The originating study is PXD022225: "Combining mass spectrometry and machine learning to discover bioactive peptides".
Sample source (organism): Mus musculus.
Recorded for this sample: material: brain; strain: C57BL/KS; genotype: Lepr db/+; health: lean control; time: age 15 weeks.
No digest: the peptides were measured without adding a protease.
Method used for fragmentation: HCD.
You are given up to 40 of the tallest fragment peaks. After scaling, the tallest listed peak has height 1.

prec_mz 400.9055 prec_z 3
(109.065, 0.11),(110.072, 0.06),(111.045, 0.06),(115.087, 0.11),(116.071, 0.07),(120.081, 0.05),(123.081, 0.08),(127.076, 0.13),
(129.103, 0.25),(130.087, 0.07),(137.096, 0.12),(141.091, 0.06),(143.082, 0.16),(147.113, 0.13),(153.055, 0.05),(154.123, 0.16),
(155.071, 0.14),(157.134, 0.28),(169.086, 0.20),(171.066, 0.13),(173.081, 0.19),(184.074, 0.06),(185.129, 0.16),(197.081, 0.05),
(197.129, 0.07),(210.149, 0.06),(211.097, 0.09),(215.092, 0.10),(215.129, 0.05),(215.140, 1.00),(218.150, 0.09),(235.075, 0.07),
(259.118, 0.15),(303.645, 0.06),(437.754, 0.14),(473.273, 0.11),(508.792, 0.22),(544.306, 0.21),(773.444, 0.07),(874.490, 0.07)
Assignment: LAAATGKQELAK
Confidence: 99%
Modifications: none | Elemental formula: C52H93N15O17 | Theoretical neutral mass: 1199.6874 Da | Mass error: +6.1 ppm | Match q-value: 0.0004 | Source protein: Somatostatin (Sst, P60041) | Organism: Mus musculus
Ions assigned:
129.103	y1-H2O+
130.087	y1-NH3+
147.113	y1+
157.134	a2+
185.129	b2+
218.150	y2+
437.754	y8++
473.273	y9++
508.792	y10++
544.306	y11++